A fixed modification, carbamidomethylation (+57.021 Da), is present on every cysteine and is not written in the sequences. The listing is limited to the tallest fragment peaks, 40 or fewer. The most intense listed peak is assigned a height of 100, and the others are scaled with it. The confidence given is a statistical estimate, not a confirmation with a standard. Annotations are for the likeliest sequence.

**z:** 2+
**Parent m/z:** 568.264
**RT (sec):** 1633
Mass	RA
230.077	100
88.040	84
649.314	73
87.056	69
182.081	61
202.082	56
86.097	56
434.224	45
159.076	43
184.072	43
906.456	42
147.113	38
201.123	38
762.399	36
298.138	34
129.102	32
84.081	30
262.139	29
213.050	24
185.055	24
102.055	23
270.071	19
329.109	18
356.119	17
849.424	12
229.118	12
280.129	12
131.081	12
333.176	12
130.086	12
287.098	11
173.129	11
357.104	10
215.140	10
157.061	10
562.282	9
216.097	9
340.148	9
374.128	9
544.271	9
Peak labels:
147.113	y1
262.139	y2
333.176	y3
434.224	y4
562.282	y5
649.314	y6
762.399	y7
849.424	y8
906.456	y9
230.077	b2
287.098	b3
374.128	b4
129.102	y1-H2O
130.086	y1-NH3
544.271	y5-H2O
213.050	b2-NH3
270.071	b3-NH3
356.119	b4-H2O
357.104	b4-NH3
87.056	a1
202.082	a2
173.129	int SL-CO
201.123	int SL
216.097	int SQ
84.081	imm K-NH3
86.097	imm L/I
88.040	imm D
Rank 1: NDGSLSQTADK (0.99)
Modifications: none | Theoretical neutral mass: 1134.5153 Da | Taxon: Danio rerio | Neutral mass: 1134.513 Da

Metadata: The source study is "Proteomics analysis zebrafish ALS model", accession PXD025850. This one is from Danio rerio. Recorded for this sample: material: whole larvae; time: 6 days post fertilization. The protease used was trypsin. The instrument used was Q Exactive.